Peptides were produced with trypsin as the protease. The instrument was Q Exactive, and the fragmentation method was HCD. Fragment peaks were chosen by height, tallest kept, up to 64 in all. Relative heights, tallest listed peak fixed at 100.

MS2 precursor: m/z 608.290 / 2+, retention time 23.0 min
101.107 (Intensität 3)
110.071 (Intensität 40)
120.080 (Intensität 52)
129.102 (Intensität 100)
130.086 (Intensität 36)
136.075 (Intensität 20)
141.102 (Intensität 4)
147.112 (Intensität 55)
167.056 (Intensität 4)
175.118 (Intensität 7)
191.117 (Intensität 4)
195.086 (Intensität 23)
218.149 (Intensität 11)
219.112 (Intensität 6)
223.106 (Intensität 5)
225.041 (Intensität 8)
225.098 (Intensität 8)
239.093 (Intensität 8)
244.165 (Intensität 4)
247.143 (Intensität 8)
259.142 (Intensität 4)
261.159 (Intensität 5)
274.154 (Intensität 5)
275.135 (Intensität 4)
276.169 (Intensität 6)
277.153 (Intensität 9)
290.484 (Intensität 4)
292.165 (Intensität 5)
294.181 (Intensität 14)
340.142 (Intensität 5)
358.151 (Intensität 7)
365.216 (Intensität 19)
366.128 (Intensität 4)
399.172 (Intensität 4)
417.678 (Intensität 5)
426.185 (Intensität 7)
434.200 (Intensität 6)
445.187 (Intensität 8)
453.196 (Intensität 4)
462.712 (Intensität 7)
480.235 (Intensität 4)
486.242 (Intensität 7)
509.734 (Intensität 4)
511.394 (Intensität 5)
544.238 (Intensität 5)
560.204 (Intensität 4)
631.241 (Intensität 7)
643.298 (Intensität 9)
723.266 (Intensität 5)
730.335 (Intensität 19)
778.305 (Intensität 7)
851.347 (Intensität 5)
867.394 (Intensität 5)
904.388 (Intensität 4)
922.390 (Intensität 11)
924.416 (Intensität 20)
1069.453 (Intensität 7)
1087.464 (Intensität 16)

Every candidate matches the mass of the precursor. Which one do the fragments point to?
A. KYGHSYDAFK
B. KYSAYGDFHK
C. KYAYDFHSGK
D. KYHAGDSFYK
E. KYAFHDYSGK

KYGHSYDAFK, labeled A. The b and y ions that match come to 16 for A, 7 for B, 7 for C, 7 for D and 7 for E.

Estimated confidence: 99%
Explained peaks:
mz,ion
101.107,a1+
110.071,imm H
120.080,imm F
129.102,y1-H2O+
130.086,y1-NH3+
136.075,imm Y
147.112,y1+
191.117,internal-AF-CO
195.086,internal-GH
219.112,internal-AF
225.098,internal-HS
274.154,b2-H2O+
275.135,b2-NH3+
276.169,y2-H2O+
277.153,y2-NH3+
292.165,b2+
294.181,y2+
358.151,internal-YGH
365.216,y3+
366.128,internal-SYD
417.678,b7-NH3++
426.185,b7++
434.200,y7++
453.196,b8-NH3++
462.712,y8++
480.235,y4+
486.242,b4+
544.238,y9++
643.298,y5+
730.335,y6+
867.394,y7+
904.388,b8-H2O+
922.390,b8+
924.416,y8+
1069.453,b9+
1087.464,y9+